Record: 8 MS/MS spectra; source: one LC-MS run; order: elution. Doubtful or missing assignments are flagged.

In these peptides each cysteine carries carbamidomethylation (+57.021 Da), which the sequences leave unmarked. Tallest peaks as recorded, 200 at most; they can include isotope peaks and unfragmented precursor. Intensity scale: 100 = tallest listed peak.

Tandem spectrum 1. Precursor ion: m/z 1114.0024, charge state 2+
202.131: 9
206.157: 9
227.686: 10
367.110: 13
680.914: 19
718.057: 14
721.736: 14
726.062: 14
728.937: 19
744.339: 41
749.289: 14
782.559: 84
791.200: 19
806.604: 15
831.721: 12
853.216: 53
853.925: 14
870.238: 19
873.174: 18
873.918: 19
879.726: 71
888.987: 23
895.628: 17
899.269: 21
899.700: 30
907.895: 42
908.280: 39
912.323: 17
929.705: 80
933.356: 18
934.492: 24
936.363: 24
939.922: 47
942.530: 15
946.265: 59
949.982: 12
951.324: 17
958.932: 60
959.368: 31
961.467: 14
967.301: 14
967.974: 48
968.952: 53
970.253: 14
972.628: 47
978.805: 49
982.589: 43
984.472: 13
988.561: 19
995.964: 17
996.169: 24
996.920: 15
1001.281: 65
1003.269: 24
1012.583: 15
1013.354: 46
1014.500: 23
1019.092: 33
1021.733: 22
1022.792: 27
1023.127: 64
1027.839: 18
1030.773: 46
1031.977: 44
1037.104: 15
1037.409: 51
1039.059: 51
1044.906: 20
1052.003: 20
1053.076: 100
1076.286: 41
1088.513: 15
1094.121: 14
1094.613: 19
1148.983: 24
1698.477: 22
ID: no peptide assigned
Neutral mass: 2225.990 Da

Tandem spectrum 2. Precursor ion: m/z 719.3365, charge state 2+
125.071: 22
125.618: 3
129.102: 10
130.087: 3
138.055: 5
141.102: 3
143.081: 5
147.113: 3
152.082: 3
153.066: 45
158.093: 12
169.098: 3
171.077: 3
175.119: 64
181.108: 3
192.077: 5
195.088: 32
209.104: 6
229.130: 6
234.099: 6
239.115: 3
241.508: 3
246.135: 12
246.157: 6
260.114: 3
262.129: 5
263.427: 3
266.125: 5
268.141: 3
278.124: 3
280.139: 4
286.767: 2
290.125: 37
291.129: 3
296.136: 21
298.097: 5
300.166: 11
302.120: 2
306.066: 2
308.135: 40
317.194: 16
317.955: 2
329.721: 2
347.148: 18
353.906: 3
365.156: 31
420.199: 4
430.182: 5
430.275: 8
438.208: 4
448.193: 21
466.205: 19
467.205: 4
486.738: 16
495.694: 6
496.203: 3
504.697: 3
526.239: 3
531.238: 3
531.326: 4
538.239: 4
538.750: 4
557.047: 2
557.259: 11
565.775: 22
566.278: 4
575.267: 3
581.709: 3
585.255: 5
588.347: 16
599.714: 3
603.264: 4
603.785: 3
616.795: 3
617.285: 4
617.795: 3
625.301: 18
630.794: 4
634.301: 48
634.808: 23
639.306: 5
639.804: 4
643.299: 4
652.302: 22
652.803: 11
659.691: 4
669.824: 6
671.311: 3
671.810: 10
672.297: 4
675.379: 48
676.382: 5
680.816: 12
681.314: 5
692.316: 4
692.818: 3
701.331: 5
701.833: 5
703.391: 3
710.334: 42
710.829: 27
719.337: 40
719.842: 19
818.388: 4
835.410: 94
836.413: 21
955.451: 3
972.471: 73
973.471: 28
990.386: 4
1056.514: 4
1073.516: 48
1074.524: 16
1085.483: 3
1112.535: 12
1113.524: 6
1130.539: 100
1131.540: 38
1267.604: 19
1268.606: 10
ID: unknown
Neutral mass: 1436.658 Da

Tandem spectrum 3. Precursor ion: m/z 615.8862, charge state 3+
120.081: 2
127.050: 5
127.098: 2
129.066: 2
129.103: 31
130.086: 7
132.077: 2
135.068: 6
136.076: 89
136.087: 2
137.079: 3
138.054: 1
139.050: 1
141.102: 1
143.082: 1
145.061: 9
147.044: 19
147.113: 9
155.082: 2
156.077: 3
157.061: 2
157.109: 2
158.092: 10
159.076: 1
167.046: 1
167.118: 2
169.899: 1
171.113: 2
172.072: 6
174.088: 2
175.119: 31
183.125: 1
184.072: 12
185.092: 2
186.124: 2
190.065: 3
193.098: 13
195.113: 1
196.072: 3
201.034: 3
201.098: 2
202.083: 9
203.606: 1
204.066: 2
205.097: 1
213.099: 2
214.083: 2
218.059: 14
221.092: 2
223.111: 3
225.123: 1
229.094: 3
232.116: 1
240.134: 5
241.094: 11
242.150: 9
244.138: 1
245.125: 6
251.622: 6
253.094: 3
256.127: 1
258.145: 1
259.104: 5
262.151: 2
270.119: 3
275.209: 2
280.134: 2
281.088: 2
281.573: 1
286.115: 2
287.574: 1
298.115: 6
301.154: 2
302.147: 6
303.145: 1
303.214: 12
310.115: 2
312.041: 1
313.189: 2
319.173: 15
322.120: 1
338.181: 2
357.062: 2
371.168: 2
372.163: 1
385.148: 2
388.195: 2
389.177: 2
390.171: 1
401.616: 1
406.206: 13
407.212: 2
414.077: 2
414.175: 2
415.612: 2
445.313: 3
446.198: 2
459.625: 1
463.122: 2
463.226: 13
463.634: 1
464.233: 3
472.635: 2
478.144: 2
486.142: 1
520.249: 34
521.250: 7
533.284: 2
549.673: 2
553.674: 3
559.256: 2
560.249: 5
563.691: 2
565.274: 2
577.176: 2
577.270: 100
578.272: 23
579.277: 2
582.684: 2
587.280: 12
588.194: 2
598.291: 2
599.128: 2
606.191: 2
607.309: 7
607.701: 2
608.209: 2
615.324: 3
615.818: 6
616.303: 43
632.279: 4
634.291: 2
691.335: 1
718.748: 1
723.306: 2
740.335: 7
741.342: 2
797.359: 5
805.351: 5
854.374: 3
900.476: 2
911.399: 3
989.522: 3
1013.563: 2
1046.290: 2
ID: none found
Neutral mass: 1844.637 Da

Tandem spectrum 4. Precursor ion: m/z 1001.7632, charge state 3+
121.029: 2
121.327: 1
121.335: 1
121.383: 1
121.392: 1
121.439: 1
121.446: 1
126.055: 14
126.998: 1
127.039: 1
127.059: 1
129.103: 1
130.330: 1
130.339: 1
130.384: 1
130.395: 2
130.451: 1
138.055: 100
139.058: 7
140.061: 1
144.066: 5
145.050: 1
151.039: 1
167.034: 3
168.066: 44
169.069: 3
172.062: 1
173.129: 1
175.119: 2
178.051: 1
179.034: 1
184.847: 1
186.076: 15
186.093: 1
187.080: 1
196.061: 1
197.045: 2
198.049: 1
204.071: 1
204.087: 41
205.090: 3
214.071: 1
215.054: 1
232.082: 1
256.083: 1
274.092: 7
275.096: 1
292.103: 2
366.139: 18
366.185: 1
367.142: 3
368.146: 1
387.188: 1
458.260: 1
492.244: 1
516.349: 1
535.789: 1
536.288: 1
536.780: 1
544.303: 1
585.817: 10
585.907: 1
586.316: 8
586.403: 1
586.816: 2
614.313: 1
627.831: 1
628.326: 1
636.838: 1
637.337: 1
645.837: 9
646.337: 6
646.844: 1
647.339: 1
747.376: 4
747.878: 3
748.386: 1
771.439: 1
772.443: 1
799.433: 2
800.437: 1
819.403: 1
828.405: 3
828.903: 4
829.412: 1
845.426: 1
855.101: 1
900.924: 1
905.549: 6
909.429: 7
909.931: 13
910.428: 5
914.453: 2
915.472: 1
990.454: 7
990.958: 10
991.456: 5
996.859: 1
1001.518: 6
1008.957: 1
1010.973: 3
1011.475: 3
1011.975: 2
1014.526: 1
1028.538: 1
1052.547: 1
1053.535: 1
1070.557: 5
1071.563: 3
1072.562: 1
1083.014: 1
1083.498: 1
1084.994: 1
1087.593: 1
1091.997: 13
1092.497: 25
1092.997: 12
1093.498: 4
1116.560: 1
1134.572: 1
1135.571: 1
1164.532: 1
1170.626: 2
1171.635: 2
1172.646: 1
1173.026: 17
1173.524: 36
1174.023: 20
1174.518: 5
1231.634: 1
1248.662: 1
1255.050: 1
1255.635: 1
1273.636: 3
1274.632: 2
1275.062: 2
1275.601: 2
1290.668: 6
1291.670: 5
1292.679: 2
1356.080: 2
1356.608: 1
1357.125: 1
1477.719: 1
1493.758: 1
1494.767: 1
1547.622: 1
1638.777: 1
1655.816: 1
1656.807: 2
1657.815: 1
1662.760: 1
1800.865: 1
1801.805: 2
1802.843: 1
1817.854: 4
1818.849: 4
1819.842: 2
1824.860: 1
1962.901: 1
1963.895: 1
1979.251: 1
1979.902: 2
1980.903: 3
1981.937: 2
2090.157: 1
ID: unidentified
Neutral mass: 3002.268 Da

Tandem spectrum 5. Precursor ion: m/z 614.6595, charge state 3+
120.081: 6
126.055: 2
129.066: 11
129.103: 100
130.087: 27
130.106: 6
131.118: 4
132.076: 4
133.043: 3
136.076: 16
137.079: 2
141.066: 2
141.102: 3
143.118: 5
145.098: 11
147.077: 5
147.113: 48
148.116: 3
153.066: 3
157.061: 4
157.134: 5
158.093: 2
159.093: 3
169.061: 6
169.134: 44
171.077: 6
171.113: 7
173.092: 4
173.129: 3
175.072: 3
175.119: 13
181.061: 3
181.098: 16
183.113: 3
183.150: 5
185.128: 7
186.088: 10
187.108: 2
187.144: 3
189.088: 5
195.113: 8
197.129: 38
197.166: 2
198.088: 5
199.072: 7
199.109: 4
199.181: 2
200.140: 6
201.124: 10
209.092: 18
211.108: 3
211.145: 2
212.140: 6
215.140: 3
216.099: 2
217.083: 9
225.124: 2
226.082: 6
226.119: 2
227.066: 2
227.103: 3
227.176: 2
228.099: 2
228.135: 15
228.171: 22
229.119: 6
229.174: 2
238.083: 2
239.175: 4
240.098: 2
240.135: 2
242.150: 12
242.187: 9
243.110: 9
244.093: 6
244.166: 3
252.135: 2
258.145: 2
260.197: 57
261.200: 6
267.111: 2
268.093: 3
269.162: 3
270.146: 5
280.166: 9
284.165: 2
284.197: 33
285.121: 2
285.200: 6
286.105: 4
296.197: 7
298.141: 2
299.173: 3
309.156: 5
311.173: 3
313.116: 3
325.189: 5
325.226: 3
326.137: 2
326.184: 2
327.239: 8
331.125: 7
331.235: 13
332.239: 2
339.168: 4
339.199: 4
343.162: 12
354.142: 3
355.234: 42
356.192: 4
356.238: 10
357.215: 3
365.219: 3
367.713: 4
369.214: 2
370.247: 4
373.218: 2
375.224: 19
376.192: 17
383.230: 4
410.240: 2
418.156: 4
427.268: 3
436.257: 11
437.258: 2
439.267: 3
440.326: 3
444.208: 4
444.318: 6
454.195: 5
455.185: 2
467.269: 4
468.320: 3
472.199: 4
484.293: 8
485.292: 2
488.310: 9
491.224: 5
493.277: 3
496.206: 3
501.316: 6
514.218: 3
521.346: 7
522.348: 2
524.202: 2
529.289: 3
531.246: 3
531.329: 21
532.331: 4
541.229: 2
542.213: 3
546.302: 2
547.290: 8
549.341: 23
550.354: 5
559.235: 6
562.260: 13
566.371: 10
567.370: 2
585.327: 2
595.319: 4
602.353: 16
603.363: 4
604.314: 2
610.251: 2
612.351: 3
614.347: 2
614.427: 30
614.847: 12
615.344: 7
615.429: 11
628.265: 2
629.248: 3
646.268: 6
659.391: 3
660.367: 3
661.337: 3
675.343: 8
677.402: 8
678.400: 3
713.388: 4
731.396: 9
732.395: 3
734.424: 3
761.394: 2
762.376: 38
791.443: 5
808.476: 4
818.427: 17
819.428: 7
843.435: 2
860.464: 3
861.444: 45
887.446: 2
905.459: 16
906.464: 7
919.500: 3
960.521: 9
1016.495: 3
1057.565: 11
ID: EPVKLQGGQSSENLDIK (prob. 99%)
Organism: Treponema denticola; Neutral mass: 1840.957 Da
Explained peaks: 129.10 [y1-H2O], 130.09 [y1-NH3], 130.11 [y1-H2O 13C], 147.11 [y1], 148.12 [y1 13C], 199.11 [a2], 209.09 [b2-H2O], 227.10 [b2], 242.19 [y2-H2O], 243.11 [int QGG], 260.20 [y2], 261.20 [y2 13C], 299.17 [int LQG], 313.12 [int SEN-H2O], 325.23 [int PVK], 331.13 [int SEN], 339.20 [b6-H2O^2], 343.16 [int NLD], 356.19 [int LQGG], 357.22 [y3-H2O], 367.71 [b7-H2O^2], 370.25 [int KLQ], 375.22 [y3], 418.16 [int SSEN], 427.27 [int KLQG], 436.26 [b4-H2O], 437.26 [b4-H2O 13C], 444.21 [int SENL], 488.31 [y4], 547.29 [b11-H2O^2], 549.34 [b5-H2O], 566.37 [int PVKLQ], 567.37 [int PVKLQ 13C], 585.33 [y5-NH3], 602.35 [y5], 677.40 [b6-H2O], 678.40 [b6-H2O 13C], 713.39 [y6-H2O], 731.40 [y6], 732.40 [y6 13C], 734.42 [b7-H2O], 791.44 [b8-H2O], 818.43 [y7], 819.43 [y7 13C], 887.45 [y8-H2O], 905.46 [y8], 906.46 [y8 13C], 919.50 [b9-H2O], 1016.50 [y9-NH3]

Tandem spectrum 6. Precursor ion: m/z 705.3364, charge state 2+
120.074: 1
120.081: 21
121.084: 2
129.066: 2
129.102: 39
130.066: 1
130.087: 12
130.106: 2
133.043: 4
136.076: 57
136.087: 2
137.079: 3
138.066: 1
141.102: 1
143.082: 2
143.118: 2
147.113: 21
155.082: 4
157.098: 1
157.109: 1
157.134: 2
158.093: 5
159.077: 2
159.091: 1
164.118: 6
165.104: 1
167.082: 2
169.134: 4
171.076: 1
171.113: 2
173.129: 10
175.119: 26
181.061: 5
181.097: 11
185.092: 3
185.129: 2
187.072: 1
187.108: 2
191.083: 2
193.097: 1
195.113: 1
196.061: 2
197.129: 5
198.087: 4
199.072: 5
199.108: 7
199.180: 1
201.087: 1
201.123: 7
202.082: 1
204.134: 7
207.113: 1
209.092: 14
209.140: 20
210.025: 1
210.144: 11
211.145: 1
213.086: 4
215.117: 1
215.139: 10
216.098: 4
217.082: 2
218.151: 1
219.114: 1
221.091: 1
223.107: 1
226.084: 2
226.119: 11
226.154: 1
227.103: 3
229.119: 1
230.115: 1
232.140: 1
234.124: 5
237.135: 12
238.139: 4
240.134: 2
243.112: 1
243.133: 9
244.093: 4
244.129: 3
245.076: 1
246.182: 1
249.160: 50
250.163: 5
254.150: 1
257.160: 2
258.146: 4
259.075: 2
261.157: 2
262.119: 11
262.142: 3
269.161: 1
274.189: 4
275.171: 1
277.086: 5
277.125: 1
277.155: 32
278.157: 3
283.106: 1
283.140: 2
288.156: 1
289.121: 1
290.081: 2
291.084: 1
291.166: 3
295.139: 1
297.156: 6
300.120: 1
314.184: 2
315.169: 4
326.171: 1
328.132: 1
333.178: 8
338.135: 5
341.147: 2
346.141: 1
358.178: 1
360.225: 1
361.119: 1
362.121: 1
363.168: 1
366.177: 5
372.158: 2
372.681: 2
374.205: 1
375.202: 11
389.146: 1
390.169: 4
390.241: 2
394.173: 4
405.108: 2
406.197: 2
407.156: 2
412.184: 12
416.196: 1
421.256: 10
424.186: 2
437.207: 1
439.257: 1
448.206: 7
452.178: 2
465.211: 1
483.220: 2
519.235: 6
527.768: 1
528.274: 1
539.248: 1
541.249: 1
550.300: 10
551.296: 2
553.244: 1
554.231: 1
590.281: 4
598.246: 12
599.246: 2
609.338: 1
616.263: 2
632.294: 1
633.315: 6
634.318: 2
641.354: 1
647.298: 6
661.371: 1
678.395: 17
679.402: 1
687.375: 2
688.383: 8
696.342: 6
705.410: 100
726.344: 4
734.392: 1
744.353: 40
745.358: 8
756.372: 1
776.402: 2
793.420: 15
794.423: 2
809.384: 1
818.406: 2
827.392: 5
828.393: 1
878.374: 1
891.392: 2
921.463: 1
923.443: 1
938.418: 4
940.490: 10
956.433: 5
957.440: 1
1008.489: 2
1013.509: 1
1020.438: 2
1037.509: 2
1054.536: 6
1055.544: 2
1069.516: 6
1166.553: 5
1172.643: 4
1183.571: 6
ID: IYIEM(ox)PGAADADK (prob. 99%)
Organism: Treponema denticola; Neutral mass: 1408.658 Da
Explained peaks: 129.10 [y1-H2O], 130.09 [y1-NH3], 130.11 [y1-H2O 13C], 136.08 [imm(Y)], 137.08 [imm(Y) 13C], 147.11 [y1], 226.12 [int PGA], 244.13 [y2-H2O], 249.16 [a2], 250.16 [a2 13C], 262.14 [y2], 277.16 [b2], 278.16 [b2 13C], 297.16 [int PGAA], 315.17 [y3-H2O], 333.18 [y3], 372.16 [int IEM(ox)-H2O], 372.68 [y8^2], 390.17 [int IEM(ox)], 390.24 [b3], 406.20 [int YIE], 412.18 [int PGAAD], 448.21 [y4], 483.22 [int PGAADA], 519.24 [y5], 590.28 [y6], 647.30 [y7], 726.34 [y8-H2O], 744.35 [y8], 745.36 [y8 13C], 827.39 [y9-CH4SO], 828.39 [y9-CH4SO 13C], 891.39 [y9], 956.43 [y10-CH4SO], 957.44 [y10-CH4SO 13C], 1020.44 [y10], 1069.52 [y11-CH4SO]

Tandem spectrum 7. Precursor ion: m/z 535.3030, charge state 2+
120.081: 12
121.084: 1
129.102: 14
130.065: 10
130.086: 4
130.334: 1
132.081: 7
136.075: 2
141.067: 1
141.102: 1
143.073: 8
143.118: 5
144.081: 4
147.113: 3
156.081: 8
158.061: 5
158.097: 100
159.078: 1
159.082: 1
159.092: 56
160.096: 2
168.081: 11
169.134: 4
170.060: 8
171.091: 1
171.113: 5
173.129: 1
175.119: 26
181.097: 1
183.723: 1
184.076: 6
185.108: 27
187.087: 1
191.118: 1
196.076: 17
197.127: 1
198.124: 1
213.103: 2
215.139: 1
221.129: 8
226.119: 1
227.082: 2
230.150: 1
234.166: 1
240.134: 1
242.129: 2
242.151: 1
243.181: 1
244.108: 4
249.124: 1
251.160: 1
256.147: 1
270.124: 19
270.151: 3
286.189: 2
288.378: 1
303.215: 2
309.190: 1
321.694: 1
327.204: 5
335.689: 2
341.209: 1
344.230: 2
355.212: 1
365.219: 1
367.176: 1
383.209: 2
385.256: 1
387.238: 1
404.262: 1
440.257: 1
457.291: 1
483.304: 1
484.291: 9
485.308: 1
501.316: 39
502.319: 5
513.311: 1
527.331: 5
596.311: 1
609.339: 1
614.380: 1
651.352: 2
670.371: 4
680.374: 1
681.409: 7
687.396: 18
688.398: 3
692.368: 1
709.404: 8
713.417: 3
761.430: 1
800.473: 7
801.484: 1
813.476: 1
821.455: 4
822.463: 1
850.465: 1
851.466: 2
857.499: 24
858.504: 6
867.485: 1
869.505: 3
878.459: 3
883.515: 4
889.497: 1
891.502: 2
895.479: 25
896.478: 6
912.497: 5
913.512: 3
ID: none found
Neutral mass: 1068.591 Da

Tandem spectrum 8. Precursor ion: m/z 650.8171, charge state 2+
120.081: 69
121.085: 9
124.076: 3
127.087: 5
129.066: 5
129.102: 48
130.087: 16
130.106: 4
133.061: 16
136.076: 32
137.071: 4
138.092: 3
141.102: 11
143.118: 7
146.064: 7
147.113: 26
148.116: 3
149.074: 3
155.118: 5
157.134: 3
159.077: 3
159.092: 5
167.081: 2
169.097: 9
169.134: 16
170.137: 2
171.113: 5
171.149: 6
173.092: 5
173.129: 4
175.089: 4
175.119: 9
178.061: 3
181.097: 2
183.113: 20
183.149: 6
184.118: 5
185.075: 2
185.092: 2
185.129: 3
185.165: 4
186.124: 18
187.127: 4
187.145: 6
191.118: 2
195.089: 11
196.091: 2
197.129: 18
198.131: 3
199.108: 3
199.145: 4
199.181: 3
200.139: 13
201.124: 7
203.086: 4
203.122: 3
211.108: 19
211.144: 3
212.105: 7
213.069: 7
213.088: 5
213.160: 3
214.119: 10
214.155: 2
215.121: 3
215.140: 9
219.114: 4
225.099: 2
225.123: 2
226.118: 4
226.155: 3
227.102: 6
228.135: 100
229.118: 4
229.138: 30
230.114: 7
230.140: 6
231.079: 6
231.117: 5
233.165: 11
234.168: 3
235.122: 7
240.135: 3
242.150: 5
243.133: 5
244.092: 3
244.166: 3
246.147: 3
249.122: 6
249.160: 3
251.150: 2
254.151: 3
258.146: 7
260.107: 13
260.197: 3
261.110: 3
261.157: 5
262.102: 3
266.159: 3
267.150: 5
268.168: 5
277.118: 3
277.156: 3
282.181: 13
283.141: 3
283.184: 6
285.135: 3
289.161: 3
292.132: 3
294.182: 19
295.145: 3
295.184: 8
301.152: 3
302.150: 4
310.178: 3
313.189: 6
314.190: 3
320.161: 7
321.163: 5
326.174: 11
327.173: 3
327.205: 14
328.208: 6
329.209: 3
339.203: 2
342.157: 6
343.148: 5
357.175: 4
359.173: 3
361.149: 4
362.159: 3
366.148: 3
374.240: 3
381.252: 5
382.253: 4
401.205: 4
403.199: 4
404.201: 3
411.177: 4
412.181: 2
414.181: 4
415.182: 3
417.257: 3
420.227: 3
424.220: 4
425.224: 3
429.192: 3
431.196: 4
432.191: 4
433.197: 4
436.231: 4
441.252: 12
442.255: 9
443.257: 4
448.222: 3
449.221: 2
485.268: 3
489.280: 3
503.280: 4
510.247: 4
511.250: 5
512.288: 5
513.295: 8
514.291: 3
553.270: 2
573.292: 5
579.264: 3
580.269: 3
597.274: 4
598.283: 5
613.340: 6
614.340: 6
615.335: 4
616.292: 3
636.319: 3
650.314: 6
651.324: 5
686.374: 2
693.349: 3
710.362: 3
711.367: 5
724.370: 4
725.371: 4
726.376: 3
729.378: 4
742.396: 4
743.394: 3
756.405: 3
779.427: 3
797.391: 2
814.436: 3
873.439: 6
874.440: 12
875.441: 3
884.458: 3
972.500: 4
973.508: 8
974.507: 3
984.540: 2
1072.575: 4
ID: no peptide assigned
Neutral mass: 1299.620 Da

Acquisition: Material from Treponema denticola ATCC 35405 was analysed. Experimental condition: strain: ATCC 35405. Protein digestion was performed with trypsin. Instrument = Q Exactive; fragmentation = HCD.